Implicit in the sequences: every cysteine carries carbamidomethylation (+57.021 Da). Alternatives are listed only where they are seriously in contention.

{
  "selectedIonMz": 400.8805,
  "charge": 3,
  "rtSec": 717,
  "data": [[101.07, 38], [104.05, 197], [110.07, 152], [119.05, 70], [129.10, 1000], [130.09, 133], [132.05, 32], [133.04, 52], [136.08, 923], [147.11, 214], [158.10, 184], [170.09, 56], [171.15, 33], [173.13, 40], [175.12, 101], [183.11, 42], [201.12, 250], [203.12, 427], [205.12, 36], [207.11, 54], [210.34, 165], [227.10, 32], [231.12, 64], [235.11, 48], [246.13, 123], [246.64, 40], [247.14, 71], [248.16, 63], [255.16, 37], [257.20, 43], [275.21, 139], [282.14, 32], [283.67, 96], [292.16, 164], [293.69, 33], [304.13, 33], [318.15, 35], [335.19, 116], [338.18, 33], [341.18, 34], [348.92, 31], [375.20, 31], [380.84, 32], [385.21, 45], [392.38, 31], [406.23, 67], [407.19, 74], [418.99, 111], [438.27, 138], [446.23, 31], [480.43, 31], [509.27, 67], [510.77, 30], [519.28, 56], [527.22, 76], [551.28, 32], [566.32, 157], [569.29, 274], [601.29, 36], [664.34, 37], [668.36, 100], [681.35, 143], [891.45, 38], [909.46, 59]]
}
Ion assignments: 129.10 [y1-18]; 130.09 [y1-17]; 136.08 [imm Y]; 147.11 [y1]; 246.64 [y4-17(2+)]; 255.16 [y4(2+)]; 257.20 [y2-18]; 275.21 [y2]; 283.67 [y5(2+)]; 292.16 [b2]; 318.15 [b5(2+)]; 341.18 [y6(2+)]; 407.19 [b3]; 438.27 [y3]; 446.23 [y8-18(2+)]; 510.77 [y9-17(2+)]; 519.28 [y9(2+)]; 566.32 [y5]; 681.35 [y6]; 891.45 [y8-18]; 909.46 [y8]
Best match: YKDLDGAYKK
Confidence in the match: 0.99
Lower-ranked matches: none
Modified residues: none | Theoretical neutral mass: 1199.6186 Da | Error: +0.9 ppm | Source protein: Major antigen-like (LOC116302485, A0A6P8ILG1) | Location: 2052-2061 | Precursor neutral mass: 1199.620 Da

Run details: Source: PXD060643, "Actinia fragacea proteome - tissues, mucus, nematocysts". Source organism: Actinia fragacea. Sample conditions: extract: SDT buffer protein extract, trypsin digest. Digestion: trypsin. Data acquired on Q Exactive HF.